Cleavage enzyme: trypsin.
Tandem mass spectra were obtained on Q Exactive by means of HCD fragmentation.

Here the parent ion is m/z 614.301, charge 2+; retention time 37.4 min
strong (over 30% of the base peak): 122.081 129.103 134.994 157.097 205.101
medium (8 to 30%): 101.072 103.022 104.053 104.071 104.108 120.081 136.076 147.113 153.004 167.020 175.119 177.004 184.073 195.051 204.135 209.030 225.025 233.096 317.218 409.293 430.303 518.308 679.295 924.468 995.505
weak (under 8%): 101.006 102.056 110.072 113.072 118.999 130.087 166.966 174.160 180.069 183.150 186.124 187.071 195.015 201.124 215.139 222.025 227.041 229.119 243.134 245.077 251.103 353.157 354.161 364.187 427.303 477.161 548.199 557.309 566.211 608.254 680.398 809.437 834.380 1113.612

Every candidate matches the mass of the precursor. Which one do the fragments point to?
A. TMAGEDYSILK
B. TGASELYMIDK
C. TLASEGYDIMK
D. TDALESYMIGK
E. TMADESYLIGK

E, that is, TMADESYLIGK.

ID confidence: 0.99
Explained peaks:
mz,ion
205.101,a2
129.103,y1-H2O
233.096,b2
204.135,y2
995.505,y9
136.076,imm. Y
317.218,y3
147.113,y1
430.303,y4
104.053,imm. M
924.468,y8
186.124,y2-H2O
130.087,y1-NH3
548.199,b5
680.398,y6
102.056,imm. E
809.437,y7
364.187,internal-SYL